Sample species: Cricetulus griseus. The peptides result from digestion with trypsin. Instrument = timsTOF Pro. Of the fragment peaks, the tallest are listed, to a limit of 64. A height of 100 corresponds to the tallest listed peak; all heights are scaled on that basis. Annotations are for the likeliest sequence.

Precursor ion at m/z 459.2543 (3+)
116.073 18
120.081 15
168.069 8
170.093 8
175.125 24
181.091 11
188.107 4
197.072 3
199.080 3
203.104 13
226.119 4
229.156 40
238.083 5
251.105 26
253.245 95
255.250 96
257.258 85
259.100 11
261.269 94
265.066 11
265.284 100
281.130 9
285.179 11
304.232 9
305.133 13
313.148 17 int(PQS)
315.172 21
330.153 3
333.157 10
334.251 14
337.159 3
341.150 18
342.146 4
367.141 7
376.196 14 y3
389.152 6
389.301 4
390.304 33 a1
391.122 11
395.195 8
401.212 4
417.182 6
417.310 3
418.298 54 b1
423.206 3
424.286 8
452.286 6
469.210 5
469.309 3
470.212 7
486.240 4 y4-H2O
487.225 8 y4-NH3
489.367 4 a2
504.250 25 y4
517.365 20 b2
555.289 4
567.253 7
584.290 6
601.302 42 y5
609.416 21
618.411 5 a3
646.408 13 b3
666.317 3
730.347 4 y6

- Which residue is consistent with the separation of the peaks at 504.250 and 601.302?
  The interval measures 97.052 and matches proline (P), residue mass 97.053.

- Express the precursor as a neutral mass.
  Mass (neutral) 1374.741 Da, computed as (m/z − 1.00728) × 3.

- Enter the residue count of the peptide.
  9 residues.

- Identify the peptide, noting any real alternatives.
  (tmtpro)-IVEEPQSNR (very high)

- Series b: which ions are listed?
  b1, b2 and b3.

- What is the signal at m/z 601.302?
  That's y5 at m/z 601.302, in other words the last 5 residues (PQSNR), charge 1+.

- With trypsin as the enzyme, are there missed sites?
  It has none.

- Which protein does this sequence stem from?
  Serine/threonine-protein kinase OSR1 (Oxsr1, A0A8C2QJ34), residues 489 to 497; the same sequence is also encoded elsewhere (other genes: 2).